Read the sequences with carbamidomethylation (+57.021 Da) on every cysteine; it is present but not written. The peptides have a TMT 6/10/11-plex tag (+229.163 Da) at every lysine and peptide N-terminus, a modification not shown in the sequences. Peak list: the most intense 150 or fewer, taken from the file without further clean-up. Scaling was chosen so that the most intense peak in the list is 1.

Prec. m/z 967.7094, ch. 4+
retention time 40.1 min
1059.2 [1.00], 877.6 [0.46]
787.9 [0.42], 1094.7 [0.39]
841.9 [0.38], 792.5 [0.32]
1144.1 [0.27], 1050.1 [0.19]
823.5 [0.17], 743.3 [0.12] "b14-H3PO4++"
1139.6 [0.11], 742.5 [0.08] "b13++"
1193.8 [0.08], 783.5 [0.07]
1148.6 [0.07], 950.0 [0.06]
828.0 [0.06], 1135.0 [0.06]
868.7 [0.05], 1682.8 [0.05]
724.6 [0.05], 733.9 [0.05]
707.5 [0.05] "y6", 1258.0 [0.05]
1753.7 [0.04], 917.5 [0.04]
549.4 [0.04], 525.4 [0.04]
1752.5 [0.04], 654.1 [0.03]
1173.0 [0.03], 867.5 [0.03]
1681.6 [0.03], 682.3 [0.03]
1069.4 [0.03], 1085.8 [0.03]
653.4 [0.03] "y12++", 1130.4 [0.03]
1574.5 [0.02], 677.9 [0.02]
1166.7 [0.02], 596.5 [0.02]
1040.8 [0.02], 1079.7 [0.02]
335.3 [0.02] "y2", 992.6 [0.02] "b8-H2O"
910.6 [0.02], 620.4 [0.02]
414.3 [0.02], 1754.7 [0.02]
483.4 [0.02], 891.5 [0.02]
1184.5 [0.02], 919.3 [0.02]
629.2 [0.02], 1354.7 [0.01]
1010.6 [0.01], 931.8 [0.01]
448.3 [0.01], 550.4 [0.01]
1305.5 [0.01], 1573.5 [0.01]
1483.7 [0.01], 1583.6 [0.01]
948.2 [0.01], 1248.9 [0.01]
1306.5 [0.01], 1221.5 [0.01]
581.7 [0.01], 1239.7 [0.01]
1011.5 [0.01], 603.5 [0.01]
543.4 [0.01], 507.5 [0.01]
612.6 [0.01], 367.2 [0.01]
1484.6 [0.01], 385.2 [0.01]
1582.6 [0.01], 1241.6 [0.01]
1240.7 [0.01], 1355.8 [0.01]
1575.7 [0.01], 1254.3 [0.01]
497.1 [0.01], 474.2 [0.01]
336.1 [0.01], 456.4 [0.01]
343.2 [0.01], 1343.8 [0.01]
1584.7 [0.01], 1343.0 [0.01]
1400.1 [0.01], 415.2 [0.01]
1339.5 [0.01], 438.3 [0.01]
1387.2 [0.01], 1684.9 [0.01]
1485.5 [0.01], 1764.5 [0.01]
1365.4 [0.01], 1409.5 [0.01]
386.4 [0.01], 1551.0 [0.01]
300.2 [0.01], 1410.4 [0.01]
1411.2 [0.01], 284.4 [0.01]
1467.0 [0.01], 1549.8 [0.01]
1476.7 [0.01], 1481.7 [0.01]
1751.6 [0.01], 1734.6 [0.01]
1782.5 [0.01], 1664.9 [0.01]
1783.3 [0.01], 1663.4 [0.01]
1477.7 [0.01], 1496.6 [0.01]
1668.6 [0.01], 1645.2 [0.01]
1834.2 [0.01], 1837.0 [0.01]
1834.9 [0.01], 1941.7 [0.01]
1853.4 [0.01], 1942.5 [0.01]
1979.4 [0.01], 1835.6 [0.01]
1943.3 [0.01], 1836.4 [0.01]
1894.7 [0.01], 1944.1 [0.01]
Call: LAS(+79.97)PSGSTSSGLEVVAPEGTSAPGGGPGTLDDSATICR, moderate; else LASPS(+79.97)GSTSSGLEVVAPEGTSAPGGGPGTLDDSATICR, very weak; else LASPSGS(+79.97)TSSGLEVVAPEGTSAPGGGPGTLDDSATICR, very weak
Localization is not certain.
Protein match: Transcription intermediary factor 1-beta (TRIM28, Q13263)
Location: 592-629
Organism: Homo sapiens

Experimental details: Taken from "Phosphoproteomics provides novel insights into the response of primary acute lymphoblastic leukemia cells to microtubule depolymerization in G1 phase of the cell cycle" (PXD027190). The specimen is from Homo sapiens. Experimental condition: strain: ALL-5 primary acute lymphoblastic leukemia cells; material: cells (G1 phase, elutriated); health: acute lymphoblastic leukemia; medium: Iscove's Modified Dulbecco's Medium with supplements; extract: phosphopeptide enriched (TiO2 and Fe-NTA). The sample was digested using trypsin. MS/MS acquired on Orbitrap Fusion Lumos. Low-resolution MS/MS; allow 0.5 m/z on fragment masses.